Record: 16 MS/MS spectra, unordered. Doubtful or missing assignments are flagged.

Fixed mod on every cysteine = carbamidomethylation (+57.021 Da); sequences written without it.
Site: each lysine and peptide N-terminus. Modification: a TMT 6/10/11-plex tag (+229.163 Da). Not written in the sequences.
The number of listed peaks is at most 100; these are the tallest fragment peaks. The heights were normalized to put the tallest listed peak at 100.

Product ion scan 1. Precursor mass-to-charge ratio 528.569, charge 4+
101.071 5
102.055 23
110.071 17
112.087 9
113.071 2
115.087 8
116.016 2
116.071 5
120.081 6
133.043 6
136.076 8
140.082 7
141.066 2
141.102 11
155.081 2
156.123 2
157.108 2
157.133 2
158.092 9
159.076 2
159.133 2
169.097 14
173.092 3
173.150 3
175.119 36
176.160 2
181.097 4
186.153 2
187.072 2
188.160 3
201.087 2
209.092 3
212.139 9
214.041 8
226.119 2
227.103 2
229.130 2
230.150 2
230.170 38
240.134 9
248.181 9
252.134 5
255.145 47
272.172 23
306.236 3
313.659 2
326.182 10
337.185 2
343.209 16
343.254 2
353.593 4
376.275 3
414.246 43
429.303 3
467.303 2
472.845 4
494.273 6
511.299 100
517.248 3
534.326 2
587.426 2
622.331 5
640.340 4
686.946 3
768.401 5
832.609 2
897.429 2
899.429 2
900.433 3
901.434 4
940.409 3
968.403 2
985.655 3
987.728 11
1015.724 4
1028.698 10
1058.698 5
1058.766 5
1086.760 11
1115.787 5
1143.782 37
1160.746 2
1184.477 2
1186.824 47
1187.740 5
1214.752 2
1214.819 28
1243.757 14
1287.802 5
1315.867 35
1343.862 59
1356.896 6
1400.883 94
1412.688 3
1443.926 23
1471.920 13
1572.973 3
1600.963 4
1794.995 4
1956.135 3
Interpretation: KKAAGAEGAEPAAPR
Confidence: 99%
Other possibilities: n/a
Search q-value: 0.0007
Interpreted peaks:
175.119: y(1) +R
272.172: y(2) +P
343.209: y(3) +A
414.246: y(4) +A
511.299: y(5) +P
640.340: y(6) +E
768.401: y(8) +GA
587.426: b(1) +K
472.845: b(2)++ +K
1015.724: b(3) +A
1086.760: b(4) +A
1143.782: b(5) +G
1214.819: b(6) +A
1343.862: b(7) +E
1400.883: b(8) +G
1471.920: b(9) +A
1600.963: b(10) +E
534.326: b(10)+++
157.108: y(1)-H2O
158.092: y(1)-NH3
255.145: y(2)-NH3
326.182: y(3)-NH3
494.273: y(5)-NH3
622.331: y(6)-H2O
987.728: a(3)
1058.766: a(4)
1115.787: a(5)
1186.824: a(6)
1315.867: a(7)
1443.926: a(9)
1572.973: a(10)
141.102: int PA-CO
159.076: int EG-CO
169.097: int PA
173.092: int AE-CO
187.072: int EG
201.087: int AE
209.092: int EP-H2O
227.103: int EP
240.134: int PAA
337.185: int PAAP
429.303: int KA
102.055: imm E
112.087: imm R-NH3
230.170: cleaved tag

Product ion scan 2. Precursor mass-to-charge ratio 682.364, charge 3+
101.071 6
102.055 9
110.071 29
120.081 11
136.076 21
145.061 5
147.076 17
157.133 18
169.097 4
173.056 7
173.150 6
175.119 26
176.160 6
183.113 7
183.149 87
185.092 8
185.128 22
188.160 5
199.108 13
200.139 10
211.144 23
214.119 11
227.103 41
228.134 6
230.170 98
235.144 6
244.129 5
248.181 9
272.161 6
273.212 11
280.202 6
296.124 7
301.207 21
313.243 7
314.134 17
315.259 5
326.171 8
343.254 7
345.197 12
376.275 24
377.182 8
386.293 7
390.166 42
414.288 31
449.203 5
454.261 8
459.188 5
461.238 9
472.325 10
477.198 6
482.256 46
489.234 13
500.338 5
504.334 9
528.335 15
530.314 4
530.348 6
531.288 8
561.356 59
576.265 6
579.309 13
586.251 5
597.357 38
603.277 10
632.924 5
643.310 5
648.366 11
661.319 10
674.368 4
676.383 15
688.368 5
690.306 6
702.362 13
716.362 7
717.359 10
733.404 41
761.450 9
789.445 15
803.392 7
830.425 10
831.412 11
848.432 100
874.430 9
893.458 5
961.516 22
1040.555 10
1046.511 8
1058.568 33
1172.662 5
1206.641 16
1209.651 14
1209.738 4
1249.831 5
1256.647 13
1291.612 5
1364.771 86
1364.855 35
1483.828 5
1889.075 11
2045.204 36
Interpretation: DHPPIPITDLADNIER
Confidence: 90%
Other possibilities: n/a
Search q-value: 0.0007
Interpreted peaks:
175.119: y(1) +R
531.288: y(4) +NIE
717.359: y(6) +AD
1046.511: y(9) +TDL
1256.647: y(11) +PI
345.197: b(1) +D
482.256: b(2) +H
579.309: b(3) +P
789.445: b(5) +PI
454.261: a(2)
761.450: a(5)
102.055: imm E
110.071: imm H
230.170: cleaved tag

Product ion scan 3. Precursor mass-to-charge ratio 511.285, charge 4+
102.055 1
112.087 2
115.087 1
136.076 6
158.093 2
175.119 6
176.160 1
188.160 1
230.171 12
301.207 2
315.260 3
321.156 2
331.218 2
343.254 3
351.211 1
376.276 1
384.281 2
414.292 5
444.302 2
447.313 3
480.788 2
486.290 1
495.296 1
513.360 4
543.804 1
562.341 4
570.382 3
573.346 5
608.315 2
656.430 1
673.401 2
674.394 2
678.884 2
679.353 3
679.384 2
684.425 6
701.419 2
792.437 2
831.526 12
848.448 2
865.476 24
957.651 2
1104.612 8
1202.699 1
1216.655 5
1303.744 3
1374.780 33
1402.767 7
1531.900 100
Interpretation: MAEQYKEQAEK
Confidence: 60%
Other possibilities: n/a
Interpreted peaks:
376.276: y(1) +K
102.055: imm E
136.076: imm Y
230.171: cleaved tag

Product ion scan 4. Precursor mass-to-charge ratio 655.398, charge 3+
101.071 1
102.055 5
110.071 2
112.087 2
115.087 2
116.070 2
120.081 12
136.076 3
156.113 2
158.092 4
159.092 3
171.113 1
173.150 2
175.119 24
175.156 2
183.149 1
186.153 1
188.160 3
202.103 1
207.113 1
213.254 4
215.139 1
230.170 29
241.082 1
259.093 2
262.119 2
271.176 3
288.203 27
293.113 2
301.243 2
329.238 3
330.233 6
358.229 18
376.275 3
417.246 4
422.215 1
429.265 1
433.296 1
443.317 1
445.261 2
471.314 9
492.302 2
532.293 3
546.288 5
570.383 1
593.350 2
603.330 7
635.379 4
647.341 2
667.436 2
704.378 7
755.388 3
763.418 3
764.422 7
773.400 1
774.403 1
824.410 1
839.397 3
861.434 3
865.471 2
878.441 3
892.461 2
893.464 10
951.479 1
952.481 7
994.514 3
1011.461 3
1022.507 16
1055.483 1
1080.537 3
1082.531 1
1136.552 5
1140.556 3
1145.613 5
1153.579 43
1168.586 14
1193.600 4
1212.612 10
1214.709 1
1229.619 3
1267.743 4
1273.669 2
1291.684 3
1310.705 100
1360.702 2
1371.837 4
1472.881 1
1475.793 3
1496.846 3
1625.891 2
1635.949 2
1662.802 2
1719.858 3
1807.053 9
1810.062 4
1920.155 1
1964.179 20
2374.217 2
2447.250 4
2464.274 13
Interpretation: VYTPVGKAEQGK
Confidence: 90%
Other possibilities: n/a
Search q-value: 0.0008
Interpreted peaks:
376.275: y(1) +K
433.296: y(2) +G
1371.837: y(9)
1472.881: y(10) +T
1635.949: y(11) +Y
329.238: b(1) +V
492.302: b(2) +Y
593.350: b(3) +T
301.243: a(1)
1964.179: precursor
101.071: imm Q
102.055: imm E
136.076: imm Y
230.170: cleaved tag

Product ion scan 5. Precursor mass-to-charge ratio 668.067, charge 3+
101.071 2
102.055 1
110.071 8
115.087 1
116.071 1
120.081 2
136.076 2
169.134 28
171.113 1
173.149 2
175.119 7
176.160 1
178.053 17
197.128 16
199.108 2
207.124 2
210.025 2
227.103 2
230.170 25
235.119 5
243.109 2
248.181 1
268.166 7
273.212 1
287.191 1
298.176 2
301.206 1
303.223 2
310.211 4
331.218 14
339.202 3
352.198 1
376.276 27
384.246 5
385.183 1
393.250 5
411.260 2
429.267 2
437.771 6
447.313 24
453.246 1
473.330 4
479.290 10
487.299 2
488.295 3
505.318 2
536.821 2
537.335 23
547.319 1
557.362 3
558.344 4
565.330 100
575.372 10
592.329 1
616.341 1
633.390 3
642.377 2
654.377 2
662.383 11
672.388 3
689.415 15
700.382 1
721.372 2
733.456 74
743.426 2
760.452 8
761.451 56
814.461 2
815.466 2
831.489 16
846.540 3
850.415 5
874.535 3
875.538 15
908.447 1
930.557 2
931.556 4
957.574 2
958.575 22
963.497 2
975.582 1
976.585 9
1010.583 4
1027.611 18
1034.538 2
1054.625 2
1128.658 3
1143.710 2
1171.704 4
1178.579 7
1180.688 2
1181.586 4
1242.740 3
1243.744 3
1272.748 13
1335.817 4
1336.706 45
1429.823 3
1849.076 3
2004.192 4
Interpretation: TPHPVLTPVAANQAK
Confidence: 99%
Other possibilities: n/a
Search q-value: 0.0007
Interpreted peaks:
376.276: y(1) +K
447.313: y(2) +A
575.372: y(3) +Q
689.415: y(4) +N
760.452: y(5) +A
831.489: y(6) +A
930.557: y(7) +V
1027.611: y(8) +P
1128.658: y(9) +T
331.218: b(1) +T
565.330: b(3) +PH
662.383: b(4) +P
761.451: b(5) +V
874.535: b(6) +L
437.771: b(6)++
975.582: b(7) +T
488.295: b(7)++
536.821: b(8)++ +P
1171.704: b(9) +V
1242.740: b(10) +A
557.362: y(3)-H2O
558.344: y(3)-NH3
672.388: y(4)-NH3
814.461: y(6)-NH3
1010.583: y(8)-NH3
547.319: b(3)-H2O
957.574: b(7)-H2O
479.290: b(7)-H2O++
1054.625: b(8)-H2O
303.223: a(1)
537.335: a(3)
733.456: a(5)
846.540: a(6)
1143.710: a(9)
169.134: int PV-CO
171.113: int VA
197.128: int PV
199.108: int TP
207.124: int PH-CO
235.119: int PH
243.109: int NQ
268.166: int PVA
298.176: int TPV
310.211: int PVL
339.202: int PVAA
385.183: int AANQ
411.260: int PVLT
453.246: int PVAAN
101.071: imm Q
110.071: imm H
230.170: cleaved tag
1243.744: b(10) isotope

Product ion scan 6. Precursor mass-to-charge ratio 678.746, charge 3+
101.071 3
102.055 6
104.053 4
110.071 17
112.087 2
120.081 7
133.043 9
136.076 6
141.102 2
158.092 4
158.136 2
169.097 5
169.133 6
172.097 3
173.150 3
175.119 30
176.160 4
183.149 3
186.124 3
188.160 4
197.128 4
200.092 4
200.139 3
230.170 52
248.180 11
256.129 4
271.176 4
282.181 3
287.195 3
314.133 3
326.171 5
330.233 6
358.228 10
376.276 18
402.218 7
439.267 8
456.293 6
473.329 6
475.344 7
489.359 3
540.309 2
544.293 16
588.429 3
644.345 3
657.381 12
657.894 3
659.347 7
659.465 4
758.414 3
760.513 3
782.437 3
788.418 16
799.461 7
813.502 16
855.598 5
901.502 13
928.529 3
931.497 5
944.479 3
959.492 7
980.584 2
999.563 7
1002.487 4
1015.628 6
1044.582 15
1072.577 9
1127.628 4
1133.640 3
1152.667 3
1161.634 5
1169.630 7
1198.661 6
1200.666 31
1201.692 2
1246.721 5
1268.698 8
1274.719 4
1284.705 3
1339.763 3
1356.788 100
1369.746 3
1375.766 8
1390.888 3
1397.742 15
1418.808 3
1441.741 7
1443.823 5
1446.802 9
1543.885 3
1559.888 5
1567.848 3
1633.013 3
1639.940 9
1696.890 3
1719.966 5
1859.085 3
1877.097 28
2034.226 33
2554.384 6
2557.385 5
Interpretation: GDIEKCLTAIVK
Confidence: 90%
Other possibilities: n/a
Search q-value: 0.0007
Interpreted peaks:
376.276: y(1) +K
475.344: y(2) +V
588.429: y(3) +I
659.465: y(4) +A
330.233: y(4)++
760.513: y(5) +T
1390.888: y(8) +KCL
1633.013: y(10) +IE
287.195: b(1) +G
402.218: b(2) +D
644.345: b(4) +IE
1161.634: b(6) +KC
1274.719: b(7) +L
1375.766: b(8) +T
1446.802: b(9) +A
1559.888: b(10) +I
1133.640: a(6)
1246.721: a(7)
1418.808: a(9)
2034.226: precursor
102.055: imm E
133.043: imm C(cam)
230.170: cleaved tag

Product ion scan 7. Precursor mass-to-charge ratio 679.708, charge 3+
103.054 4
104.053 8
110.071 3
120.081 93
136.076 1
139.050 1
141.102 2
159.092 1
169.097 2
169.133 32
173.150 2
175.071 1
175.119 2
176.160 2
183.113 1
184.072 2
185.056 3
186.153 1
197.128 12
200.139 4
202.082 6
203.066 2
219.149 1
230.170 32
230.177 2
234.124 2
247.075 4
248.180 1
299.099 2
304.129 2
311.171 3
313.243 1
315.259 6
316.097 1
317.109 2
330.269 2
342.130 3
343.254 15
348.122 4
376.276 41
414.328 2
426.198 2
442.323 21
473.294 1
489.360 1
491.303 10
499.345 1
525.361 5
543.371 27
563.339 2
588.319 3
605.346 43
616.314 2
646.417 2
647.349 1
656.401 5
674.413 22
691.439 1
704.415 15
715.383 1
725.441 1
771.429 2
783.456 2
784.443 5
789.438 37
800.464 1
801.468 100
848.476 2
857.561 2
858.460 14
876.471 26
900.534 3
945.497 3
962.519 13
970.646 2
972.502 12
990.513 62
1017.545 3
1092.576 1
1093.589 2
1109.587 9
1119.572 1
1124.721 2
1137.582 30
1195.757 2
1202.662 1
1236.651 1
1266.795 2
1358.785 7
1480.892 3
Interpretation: IVTMDSNFVPVNDK
Confidence: 99%
Other possibilities: n/a
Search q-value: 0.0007
Interpreted peaks:
376.276: y(1) +K
491.303: y(2) +D
605.346: y(3) +N
704.415: y(4) +V
801.468: y(5) +P
900.534: y(6) +V
343.254: b(1) +I
442.323: b(2) +V
543.371: b(3) +T
674.413: b(4) +M
789.438: b(5) +D
876.471: b(6) +S
990.513: b(7) +N
1137.582: b(8) +F
1236.651: b(9) +V
473.294: y(2)-H2O
588.319: y(3)-NH3
783.456: y(5)-H2O
784.443: y(5)-NH3
525.361: b(3)-H2O
656.401: b(4)-H2O
771.429: b(5)-H2O
858.460: b(6)-H2O
972.502: b(7)-H2O
1119.572: b(8)-H2O
315.259: a(1)
414.328: a(2)
646.417: a(4)
848.476: a(6)
962.519: a(7)
1109.587: a(8)
169.133: int VP-CO
175.071: int DS-CO
184.072: int SN-H2O
185.056: int DS-H2O
197.128: int VP
202.082: int SN
203.066: int DS
247.075: int MD
299.099: int DSN-H2O
311.171: int PVN
317.109: int DSN
348.122: int TMD
426.198: int PVND
104.053: imm M
120.081: imm F
230.170: cleaved tag

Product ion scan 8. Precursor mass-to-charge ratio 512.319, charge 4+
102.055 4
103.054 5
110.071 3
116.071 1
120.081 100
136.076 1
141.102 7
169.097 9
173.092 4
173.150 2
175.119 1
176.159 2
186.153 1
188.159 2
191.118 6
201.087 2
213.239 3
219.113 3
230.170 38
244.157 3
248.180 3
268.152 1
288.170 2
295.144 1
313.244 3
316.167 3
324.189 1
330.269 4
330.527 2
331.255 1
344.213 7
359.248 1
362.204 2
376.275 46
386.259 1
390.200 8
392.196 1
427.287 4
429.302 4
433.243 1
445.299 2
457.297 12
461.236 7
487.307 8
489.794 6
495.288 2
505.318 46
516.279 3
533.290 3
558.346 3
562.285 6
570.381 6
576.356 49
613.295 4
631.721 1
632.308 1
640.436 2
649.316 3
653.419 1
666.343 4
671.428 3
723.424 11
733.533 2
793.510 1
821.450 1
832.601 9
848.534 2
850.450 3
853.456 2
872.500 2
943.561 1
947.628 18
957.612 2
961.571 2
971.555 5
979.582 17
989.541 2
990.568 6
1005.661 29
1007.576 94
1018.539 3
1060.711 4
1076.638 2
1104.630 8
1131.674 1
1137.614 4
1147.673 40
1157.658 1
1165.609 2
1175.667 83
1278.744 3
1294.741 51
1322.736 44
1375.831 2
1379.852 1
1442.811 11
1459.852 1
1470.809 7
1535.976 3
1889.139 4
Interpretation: NILTSNNIDVKK
Confidence: 90%
Other possibilities: n/a
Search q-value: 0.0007
Interpreted peaks:
376.275: y(1) +K
733.533: y(2) +K
832.601: y(3) +V
947.628: y(4) +D
1060.711: y(5) +I
1375.831: y(8) +SNN
344.213: b(1) +N
457.297: b(2) +I
570.381: b(3) +L
671.428: b(4) +T
872.500: b(6) +SN
359.248: y(1)-NH3
1459.852: y(9)-NH3
653.419: b(4)-H2O
429.302: a(2)
230.170: cleaved tag

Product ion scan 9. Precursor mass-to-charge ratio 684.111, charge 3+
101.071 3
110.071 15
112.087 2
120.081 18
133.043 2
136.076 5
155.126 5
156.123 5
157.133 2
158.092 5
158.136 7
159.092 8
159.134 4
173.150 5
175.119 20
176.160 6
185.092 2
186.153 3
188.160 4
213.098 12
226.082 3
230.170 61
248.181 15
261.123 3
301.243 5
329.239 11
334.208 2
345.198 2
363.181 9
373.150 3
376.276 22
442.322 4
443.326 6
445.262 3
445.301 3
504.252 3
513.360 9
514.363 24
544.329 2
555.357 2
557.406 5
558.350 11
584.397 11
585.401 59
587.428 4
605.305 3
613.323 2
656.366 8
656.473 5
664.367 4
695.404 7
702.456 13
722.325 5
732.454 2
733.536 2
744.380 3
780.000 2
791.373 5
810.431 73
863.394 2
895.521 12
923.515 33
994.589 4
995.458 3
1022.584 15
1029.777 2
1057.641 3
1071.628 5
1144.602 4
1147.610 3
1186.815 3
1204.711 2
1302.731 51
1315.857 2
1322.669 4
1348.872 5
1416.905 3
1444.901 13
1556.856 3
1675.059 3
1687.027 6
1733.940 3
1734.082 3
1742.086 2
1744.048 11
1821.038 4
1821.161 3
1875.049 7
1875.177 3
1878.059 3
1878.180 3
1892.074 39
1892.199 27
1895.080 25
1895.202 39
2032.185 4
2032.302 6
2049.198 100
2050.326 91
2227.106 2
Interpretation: KDLQNFLKK
Confidence: 90%
Other possibilities: n/a
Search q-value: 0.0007
Interpreted peaks:
376.276: y(1) +K
733.536: y(2) +K
1348.872: y(7)
732.454: y(8)++ +D
587.428: b(1) +K
702.456: b(2) +D
1057.641: b(5) +LQN
1204.711: b(6) +F
1675.059: b(8) +LK
2050.326: precursor
101.071: imm Q
120.081: imm F
230.170: cleaved tag

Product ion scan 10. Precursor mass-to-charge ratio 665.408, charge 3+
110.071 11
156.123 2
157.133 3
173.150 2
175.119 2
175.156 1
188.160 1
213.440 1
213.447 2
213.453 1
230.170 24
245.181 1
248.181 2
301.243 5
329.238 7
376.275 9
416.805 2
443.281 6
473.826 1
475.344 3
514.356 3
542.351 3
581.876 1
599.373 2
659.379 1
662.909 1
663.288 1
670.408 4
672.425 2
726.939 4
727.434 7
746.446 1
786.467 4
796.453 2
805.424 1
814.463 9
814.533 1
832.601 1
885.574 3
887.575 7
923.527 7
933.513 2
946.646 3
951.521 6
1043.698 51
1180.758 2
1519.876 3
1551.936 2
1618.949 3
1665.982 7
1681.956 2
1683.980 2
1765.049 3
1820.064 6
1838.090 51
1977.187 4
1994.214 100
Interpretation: VNVGAGSHPNKVK
Confidence: 99%
Other possibilities: n/a
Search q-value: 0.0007
Interpreted peaks:
376.275: y(1) +K
475.344: y(2) +V
832.601: y(3) +K
416.805: y(3)++
946.646: y(4) +N
473.826: y(4)++
1043.698: y(5) +P
1180.758: y(6) +H
662.909: y(8)++ +GS
726.939: y(10)++ +GA
1551.936: y(11) +V
1665.982: y(12) +N
329.238: b(1) +V
443.281: b(2) +N
542.351: b(3) +V
599.373: b(4) +G
670.408: b(5) +A
727.434: b(6) +G
814.463: b(7) +S
951.521: b(8) +H
1519.876: b(11) +PNK
1618.949: b(12) +V
796.453: b(7)-H2O
933.513: b(8)-H2O
301.243: a(1)
514.356: a(3)
786.467: a(7)
923.527: a(8)
1994.214: precursor
110.071: imm H
230.170: cleaved tag

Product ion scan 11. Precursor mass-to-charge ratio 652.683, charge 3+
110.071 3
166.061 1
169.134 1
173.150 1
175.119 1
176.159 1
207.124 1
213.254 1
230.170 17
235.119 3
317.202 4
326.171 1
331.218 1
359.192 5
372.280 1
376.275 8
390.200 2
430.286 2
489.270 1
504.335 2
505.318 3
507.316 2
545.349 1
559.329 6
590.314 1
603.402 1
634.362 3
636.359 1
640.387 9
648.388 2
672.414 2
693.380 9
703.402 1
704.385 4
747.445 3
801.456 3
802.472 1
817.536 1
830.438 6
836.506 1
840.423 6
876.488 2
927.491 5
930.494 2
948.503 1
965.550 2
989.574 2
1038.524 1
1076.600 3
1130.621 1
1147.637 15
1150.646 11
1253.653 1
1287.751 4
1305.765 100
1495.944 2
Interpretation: M(ox)IVDPVEPHGEMK
Confidence: 90%
Other possibilities: n/a
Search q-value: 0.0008
Interpreted peaks:
376.275: y(1) +K
507.316: y(2) +M
636.359: y(3) +E
693.380: y(4) +G
830.438: y(5) +H
927.491: y(6) +P
704.385: b(4)
1038.524: y(7)-H2O
640.387: b(4)-CH4SO
836.506: b(6)-CH4SO
965.550: b(7)-CH4SO
110.071: imm H
230.170: cleaved tag

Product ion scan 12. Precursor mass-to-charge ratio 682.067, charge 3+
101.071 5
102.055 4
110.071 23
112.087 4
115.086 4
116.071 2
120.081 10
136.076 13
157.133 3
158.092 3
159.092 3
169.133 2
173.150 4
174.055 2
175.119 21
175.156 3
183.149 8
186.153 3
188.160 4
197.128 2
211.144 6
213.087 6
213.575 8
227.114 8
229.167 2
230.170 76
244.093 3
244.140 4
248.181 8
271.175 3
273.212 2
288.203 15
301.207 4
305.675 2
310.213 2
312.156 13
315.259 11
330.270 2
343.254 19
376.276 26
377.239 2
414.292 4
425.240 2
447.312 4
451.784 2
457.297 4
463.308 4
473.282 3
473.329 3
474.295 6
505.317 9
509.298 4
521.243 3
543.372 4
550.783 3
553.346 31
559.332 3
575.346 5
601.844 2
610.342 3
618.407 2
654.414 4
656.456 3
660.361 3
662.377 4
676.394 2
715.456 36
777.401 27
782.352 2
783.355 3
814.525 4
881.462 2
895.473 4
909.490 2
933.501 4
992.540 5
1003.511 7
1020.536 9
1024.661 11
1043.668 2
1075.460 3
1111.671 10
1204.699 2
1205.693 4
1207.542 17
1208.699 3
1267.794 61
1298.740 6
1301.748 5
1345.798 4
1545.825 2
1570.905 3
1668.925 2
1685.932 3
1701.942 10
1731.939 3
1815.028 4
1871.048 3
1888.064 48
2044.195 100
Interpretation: IMTSDSRPIVPLEK
Confidence: 99%
Other possibilities: n/a
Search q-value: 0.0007
Interpreted peaks:
376.276: y(1) +K
505.317: y(2) +E
618.407: y(3) +L
715.456: y(4) +P
814.525: y(5) +V
1024.661: y(7) +PI
1267.794: y(9) +SR
1570.905: y(12) +TSD
1701.942: y(13) +M
343.254: b(1) +I
474.295: b(2) +M
575.346: b(3) +T
662.377: b(4) +S
777.401: b(5) +D
1020.536: b(7) +SR
1668.925: b(13)
1003.511: b(7)-NH3
550.783: b(8)-NH3++
315.259: a(1)
992.540: a(7)
676.394: precursor-NH3+++
2044.195: precursor
310.213: int PIV
102.055: imm E
112.087: imm R-NH3
230.170: cleaved tag

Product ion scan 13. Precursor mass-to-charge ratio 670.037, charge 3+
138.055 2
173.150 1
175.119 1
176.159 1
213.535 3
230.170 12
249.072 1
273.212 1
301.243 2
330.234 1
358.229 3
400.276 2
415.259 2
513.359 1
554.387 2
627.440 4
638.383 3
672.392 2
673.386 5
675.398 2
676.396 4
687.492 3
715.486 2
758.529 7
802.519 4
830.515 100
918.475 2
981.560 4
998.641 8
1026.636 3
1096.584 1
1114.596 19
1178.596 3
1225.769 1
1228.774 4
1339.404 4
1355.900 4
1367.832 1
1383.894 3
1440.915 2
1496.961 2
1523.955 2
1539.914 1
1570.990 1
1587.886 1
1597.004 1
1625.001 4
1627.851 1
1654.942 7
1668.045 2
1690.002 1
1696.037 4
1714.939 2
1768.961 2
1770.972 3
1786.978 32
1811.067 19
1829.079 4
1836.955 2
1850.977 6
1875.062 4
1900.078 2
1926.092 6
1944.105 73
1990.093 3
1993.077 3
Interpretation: QKDPVKGM(ox)TADD
Confidence: 99%
Other possibilities: n/a
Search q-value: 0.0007
Interpreted peaks:
249.072: y(2) +DD
1178.596: y(9)
358.229: b(1) +Q
715.486: b(2) +K
830.515: b(3) +D
1026.636: b(5) +PV
1383.894: b(6) +K
1440.915: b(7) +G
1875.062: b(11)
918.475: y(7)-CH4SO
1114.596: y(9)-CH4SO
1523.955: b(8)-CH4SO
1625.001: b(9)-CH4SO
1696.037: b(10)-CH4SO
1811.067: b(11)-CH4SO
330.234: a(1)
687.492: a(2)
802.519: a(3)
998.641: a(5)
1355.900: a(6)
554.387: int PVK
230.170: cleaved tag

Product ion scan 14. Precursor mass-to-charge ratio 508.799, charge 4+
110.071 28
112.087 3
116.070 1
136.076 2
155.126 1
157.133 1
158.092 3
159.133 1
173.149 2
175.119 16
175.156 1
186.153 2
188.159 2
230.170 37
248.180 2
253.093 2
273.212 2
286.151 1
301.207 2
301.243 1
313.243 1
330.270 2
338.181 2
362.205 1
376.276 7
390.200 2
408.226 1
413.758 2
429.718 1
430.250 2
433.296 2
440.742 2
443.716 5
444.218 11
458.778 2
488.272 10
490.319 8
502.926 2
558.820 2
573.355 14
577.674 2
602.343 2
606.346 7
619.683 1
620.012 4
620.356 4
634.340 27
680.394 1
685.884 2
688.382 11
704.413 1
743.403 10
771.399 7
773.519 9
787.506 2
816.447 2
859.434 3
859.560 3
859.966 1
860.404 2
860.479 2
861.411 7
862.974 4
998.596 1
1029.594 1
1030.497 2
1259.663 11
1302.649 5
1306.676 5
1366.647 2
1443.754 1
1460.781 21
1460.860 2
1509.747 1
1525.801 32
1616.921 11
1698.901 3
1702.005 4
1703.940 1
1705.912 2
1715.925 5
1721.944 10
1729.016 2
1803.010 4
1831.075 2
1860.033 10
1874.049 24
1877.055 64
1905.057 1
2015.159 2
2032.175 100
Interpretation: AEKENNDKIQR
Confidence: 90%
Other possibilities: n/a
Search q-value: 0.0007
Interpreted peaks:
175.119: y(1) +R
773.519: y(4) +KIQ
558.820: y(7)++ +NND
301.207: b(1) +A
430.250: b(2) +E
787.506: b(3) +K
458.778: b(4)++ +E
1259.663: b(7) +NND
1616.921: b(8) +K
158.092: y(1)-NH3
286.151: y(2)-NH3
273.212: a(1)
2032.175: precursor
112.087: imm R-NH3
230.170: cleaved tag

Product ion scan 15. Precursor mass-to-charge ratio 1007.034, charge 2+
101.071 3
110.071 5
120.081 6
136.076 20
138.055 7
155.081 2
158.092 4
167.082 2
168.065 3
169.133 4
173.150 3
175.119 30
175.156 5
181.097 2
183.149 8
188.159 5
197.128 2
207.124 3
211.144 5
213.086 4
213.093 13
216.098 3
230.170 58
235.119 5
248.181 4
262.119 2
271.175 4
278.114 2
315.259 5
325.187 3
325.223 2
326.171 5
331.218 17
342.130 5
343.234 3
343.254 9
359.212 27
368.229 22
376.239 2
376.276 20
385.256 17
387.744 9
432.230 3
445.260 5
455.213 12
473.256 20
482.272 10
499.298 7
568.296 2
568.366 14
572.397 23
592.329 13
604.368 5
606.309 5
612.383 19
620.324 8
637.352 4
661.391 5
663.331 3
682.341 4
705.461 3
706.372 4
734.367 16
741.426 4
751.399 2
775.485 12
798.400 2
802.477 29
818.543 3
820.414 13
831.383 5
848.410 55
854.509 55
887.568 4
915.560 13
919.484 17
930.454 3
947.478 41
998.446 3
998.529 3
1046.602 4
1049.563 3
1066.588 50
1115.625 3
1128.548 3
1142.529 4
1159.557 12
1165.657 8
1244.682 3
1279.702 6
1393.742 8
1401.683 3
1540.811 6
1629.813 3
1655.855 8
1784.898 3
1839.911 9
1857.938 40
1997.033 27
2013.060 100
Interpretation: ENFNNVPDLELNPIR
Confidence: 99%
Other possibilities: n/a
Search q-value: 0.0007
Interpreted peaks:
175.119: y(1) +R
385.256: y(3) +PI
499.298: y(4) +N
612.383: y(5) +L
741.426: y(6) +E
854.509: y(7) +L
1066.588: y(9) +PD
1165.657: y(10) +V
1279.702: y(11) +N
1393.742: y(12) +N
1540.811: y(13) +F
359.212: b(1) +E
473.256: b(2) +N
620.324: b(3) +F
734.367: b(4) +N
848.410: b(5) +N
947.478: b(6) +V
1159.557: b(8) +PD
1401.683: b(10) +LE
158.092: y(1)-NH3
271.175: y(2)-NH3
368.229: y(3)-NH3
482.272: y(4)-NH3
1049.563: y(9)-NH3
831.383: b(5)-NH3
930.454: b(6)-NH3
1142.529: b(8)-NH3
331.218: a(1)
445.260: a(2)
592.329: a(3)
706.372: a(4)
820.414: a(5)
919.484: a(6)
998.529: precursor-NH3++
2013.060: precursor
169.133: int VP-CO
183.149: int PI-CO
197.128: int VP
211.144: int PI
213.086: int PD
262.119: int NF
325.187: int LNP
326.171: int PDL
455.213: int PDLE
568.296: int PDLEL
682.341: int PDLELN
120.081: imm F
230.170: cleaved tag

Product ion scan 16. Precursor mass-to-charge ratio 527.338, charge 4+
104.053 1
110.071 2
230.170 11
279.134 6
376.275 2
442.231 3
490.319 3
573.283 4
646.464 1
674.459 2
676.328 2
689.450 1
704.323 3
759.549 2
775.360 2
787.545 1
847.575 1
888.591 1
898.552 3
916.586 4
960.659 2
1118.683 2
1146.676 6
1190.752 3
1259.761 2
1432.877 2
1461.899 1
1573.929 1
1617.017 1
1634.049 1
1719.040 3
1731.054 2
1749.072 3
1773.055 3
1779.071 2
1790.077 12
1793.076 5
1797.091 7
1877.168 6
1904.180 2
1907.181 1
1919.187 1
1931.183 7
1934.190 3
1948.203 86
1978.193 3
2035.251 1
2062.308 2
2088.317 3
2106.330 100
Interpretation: SKIETEIKNK
Confidence: 90%
Other possibilities: n/a
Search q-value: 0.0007
Interpreted peaks:
376.275: y(1) +K
490.319: y(2) +N
847.575: y(3) +K
960.659: y(4) +I
1190.752: y(6) +TE
1432.877: y(8) +IE
674.459: b(2) +SK
787.545: b(3) +I
916.586: b(4) +E
1146.676: b(6) +TE
1259.761: b(7) +I
1617.017: b(8) +K
1731.054: b(9) +N
646.464: a(2)
759.549: a(3)
888.591: a(4)
1118.683: a(6)
2106.330: precursor
230.170: cleaved tag

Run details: Sample species: Homo sapiens. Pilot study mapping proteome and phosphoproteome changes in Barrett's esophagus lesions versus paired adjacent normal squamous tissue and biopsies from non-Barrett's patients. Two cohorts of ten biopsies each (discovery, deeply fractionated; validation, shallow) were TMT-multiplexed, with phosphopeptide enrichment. Protein cleavage by trypsin. Instrument for these spectra: Q Exactive HF-X. The peak lists were processed by MaxQuant, which moves fragments of known charge to their 1+ m/z.